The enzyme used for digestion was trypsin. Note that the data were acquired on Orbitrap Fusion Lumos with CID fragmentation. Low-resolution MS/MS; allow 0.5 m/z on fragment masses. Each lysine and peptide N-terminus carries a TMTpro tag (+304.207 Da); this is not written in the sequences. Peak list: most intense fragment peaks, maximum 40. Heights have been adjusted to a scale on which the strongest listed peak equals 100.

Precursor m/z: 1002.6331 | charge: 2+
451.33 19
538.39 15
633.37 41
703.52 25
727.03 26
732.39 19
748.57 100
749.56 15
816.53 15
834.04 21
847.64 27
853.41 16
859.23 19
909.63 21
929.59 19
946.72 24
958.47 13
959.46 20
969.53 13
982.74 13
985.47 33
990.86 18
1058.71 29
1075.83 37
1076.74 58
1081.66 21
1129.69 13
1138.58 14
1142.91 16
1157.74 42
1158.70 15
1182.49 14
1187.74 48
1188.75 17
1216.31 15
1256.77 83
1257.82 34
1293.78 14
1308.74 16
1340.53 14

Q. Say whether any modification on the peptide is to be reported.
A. Nope.

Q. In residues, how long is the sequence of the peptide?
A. Number of residues: 13.

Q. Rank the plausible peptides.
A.
1. LGLDILEVVPISK (prob. 99%)

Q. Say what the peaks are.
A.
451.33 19 y1
538.39 15 y2
633.37 41 n/a
703.52 25 b4
727.03 26 n/a
732.39 19 n/a
748.57 100 y4
749.56 15 y4 13C
816.53 15 b5
834.04 21 n/a
847.64 27 y5
853.41 16 n/a
859.23 19 n/a
909.63 21 n/a
929.59 19 b6
946.72 24 y6
958.47 13 n/a
959.46 20 n/a
969.53 13 n/a
982.74 13 n/a
985.47 33 n/a
990.86 18 n/a
1058.71 29 b7
1075.83 37 y7
1076.74 58 n/a
1081.66 21 n/a
1129.69 13 n/a
1138.58 14 n/a
1142.91 16 n/a
1157.74 42 b8
1158.70 15 b8 13C
1182.49 14 n/a
1187.74 48 n/a
1188.75 17 n/a
1216.31 15 n/a
1256.77 83 b9
1257.82 34 b9 13C
1293.78 14 n/a
1308.74 16 n/a
1340.53 14 n/a